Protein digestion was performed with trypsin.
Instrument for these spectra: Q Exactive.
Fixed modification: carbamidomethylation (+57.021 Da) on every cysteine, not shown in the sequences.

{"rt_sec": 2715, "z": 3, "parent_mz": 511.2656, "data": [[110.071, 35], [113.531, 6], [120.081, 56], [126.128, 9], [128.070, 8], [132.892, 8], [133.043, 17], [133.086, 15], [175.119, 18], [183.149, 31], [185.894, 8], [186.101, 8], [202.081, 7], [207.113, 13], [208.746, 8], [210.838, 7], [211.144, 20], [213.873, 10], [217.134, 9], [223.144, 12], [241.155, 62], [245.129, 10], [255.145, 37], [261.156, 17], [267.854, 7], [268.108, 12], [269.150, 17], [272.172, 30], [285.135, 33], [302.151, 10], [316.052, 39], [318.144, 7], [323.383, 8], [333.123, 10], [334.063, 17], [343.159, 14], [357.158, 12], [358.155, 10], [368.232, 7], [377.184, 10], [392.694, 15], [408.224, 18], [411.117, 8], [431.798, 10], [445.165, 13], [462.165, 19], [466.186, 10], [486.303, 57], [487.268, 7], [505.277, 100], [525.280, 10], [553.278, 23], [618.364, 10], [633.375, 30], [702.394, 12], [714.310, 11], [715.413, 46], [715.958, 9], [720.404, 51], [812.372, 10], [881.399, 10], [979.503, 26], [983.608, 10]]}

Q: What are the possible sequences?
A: NSMEIEIPLPFGGK - 99%

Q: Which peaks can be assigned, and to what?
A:
120.081 → imm F
202.081 → b2
261.156 → y3
302.151 → internal PFG
333.123 → b3
408.224 → y4
462.165 → b4
505.277 → y5
618.364 → y6
715.413 → y7

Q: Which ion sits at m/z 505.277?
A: mz=505.277; ion=y5; description=the last 5 residues (PFGGK), charge 1+

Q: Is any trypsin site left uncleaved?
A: There are none.